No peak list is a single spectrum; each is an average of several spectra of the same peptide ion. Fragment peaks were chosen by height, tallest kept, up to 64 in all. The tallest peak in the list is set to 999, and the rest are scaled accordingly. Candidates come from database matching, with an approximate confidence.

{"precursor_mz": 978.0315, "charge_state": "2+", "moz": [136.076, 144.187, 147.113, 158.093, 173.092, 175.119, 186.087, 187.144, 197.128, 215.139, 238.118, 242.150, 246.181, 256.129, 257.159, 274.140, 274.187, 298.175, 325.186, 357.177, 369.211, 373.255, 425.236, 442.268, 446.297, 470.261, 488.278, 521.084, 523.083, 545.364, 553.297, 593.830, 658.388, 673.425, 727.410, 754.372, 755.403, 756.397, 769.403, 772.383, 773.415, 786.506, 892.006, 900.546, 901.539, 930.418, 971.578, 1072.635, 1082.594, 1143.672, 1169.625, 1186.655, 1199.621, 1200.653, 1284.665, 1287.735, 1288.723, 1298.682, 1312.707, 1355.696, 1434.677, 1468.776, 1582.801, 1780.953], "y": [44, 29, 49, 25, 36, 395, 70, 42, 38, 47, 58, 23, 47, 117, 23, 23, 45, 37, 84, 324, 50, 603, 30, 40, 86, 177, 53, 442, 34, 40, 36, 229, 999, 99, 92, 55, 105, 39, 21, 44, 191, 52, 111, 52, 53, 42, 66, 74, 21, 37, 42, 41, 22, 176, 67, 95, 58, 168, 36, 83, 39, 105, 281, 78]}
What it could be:
1. GDIAILADSGIRN[+0.9840]GLDVVR, probability 99%
PTMs: deamidation on N13 | Elemental formula: C83H143N25O29 | Monoisotopic mass: 1954.0484 Da | Share of listed intensity explained: 60% | Cleavages seen: 10 of 18 | Taxon: Escherichia coli
Identified fragments: 175.119 y1 +R; 274.187 y2 +V; 373.255 y3 +V; 488.278 y4 +D; 658.388 y6 +GL; 773.415 y7 +N[+0.9840]; 1186.655 y11; 593.830 y11²⁺; 892.006 y17²⁺; 357.177 b4; 470.261 b5 +I; 769.403 b8 +LAD; 1582.801 b16; 1780.953 b18 +VV; 158.093 y1-NH3; 257.159 y2-NH3; 755.403 y7-H2O; 1082.594 y10-NH3; 1169.625 y11-NH3; 1284.665 y12-NH3; 1355.696 y13-NH3; 1468.776 y14-NH3; 442.268 a5; 756.397 y7-H2O+i

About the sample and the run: The sample material stems from Escherichia coli. For these spectra the fragmentation method was HCD.